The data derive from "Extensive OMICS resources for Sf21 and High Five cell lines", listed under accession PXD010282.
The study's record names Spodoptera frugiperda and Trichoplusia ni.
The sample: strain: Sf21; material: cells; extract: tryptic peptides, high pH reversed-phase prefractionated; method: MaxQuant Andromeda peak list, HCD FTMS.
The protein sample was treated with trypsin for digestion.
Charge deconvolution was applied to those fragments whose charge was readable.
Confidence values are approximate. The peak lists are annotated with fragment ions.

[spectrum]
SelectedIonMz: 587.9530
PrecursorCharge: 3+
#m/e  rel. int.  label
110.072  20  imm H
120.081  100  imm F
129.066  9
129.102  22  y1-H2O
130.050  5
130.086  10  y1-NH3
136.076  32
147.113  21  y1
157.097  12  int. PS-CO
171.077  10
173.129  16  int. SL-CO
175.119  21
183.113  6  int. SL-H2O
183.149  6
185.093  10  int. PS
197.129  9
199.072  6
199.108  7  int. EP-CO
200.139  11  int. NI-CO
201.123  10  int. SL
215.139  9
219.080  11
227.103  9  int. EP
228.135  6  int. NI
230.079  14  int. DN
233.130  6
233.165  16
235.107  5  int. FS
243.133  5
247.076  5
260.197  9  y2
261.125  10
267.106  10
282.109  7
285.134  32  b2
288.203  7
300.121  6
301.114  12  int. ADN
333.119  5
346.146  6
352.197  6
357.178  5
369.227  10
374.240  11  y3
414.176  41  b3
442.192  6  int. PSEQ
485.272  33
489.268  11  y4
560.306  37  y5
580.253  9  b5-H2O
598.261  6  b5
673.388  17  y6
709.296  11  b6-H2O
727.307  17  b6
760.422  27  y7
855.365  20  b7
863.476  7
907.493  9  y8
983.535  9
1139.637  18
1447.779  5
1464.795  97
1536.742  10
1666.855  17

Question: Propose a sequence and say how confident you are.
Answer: FHEPSEQFSLADNIK
P(correct): 0.99
Not ruled out: none

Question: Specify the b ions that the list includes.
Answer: b2, b3, b5, b6 and b7.

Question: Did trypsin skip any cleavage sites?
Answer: No, none.

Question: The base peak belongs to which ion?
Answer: The ion observed at m/z 120.081 is imm F. It represents the immonium ion of phenylalanine.